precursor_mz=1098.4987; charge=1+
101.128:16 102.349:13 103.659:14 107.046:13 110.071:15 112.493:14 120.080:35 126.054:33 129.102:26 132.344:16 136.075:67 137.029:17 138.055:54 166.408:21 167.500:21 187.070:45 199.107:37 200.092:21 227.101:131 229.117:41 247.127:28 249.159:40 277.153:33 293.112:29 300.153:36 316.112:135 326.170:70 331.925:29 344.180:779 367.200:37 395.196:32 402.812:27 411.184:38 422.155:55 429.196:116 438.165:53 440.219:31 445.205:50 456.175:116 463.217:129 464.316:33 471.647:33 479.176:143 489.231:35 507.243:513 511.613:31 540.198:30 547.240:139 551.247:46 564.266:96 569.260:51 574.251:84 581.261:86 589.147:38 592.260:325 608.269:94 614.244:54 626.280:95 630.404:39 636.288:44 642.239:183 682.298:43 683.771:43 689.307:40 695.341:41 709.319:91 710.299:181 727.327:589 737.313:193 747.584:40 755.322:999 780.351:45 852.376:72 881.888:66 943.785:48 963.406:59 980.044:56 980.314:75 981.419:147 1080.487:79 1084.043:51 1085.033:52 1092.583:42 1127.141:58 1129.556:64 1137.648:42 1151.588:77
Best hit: YLGEEYPEV
Certainty: confident
Close rivals: -
Mods: none
Elemental formula: C51H71N9O18
Error: -0.3 ppm
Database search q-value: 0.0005
Protein: Splicing factor 3B subunit 1 (SF3B1, O75533)
Residues: 981-989
Interpreted peaks: 136.075 imm. Y, 187.070 internal-GE, 199.107 internal-PE-CO, 227.101 internal-PE, 229.117 y2-H2O+, 247.127 y2+, 249.159 a2+, 277.153 b2+, 293.112 internal-EY, 300.153 internal-LGE, 316.112 internal-GEE, 326.170 y3-H2O+, 344.180 y3+, 422.155 internal-EEY, 429.196 internal-LGEE, 445.205 b4-H2O+, 463.217 b4+, 479.176 internal-GEEY, 489.231 y4-H2O+, 507.243 y4+, 564.266 a5+, 574.251 b5-H2O+, 592.260 b5+, 636.288 y5+, 727.327 a6+, 737.313 b6-H2O+, 755.322 b6+, 852.376 b7+, 963.406 b8-H2O+, 981.419 b8+, 1080.487 parent-H2O+

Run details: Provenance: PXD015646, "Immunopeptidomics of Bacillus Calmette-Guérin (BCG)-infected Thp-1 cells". The sample: organism: Homo sapiens infected with Mycobacterium bovis BCG; strain: THP-1; material: macrophage-like cells (PMA-differentiated); treatment: infection with BCG-GFP; extract: HLA class I-bound peptides (W6/32 immunoprecipitation); fraction: pooled even HPLC fractions. Take into account that no protease digestion was applied to these peptides. Mass spectrometer: Orbitrap Fusion Lumos.